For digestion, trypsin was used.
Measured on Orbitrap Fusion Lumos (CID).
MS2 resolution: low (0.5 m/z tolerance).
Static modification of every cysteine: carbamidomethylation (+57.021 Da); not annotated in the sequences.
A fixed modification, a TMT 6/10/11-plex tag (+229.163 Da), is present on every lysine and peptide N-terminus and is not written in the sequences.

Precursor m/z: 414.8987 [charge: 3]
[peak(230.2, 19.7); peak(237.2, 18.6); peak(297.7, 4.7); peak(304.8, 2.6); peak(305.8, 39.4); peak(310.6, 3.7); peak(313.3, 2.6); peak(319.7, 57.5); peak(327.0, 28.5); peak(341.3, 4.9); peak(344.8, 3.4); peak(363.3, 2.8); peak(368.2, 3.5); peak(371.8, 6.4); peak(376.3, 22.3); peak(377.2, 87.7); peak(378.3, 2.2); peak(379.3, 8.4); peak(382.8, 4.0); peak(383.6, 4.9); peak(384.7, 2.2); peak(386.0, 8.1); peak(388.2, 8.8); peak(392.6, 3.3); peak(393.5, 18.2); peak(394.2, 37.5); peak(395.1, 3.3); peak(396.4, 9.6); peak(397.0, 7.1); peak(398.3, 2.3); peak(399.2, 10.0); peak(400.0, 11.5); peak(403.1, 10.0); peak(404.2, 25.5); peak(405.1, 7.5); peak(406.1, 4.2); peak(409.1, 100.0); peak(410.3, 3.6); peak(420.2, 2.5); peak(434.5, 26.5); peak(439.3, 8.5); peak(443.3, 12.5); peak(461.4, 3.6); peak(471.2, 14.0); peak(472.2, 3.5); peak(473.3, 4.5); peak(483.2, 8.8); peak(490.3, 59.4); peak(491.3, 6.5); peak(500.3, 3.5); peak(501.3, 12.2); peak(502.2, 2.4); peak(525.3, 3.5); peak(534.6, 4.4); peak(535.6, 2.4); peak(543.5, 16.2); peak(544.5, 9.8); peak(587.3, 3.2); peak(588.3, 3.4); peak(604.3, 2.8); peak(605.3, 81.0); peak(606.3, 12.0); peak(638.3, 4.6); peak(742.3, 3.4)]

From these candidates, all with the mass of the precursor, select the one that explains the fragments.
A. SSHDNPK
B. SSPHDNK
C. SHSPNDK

B
Series b and y, matched ions: 8 for A, 12 for B and 7 for C.

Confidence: very strong
Ion assignments: 319.7 = b4^2 | 371.8 = y4^2 | 376.3 = y1 | 377.2 = b5^2 | 404.2 = b2 | 405.1 = b2 iso1 | 409.1 = parent-H2O^3 | 420.2 = y5^2 | 434.5 = b6^2 | 483.2 = b3-H2O | 490.3 = y2 | 491.3 = y2 iso1 | 501.3 = b3 | 502.2 = b3 iso1 | 587.3 = y3-H2O | 588.3 = y3-NH3 | 605.3 = y3 | 606.3 = y3 iso1 | 638.3 = b4 | 742.3 = y4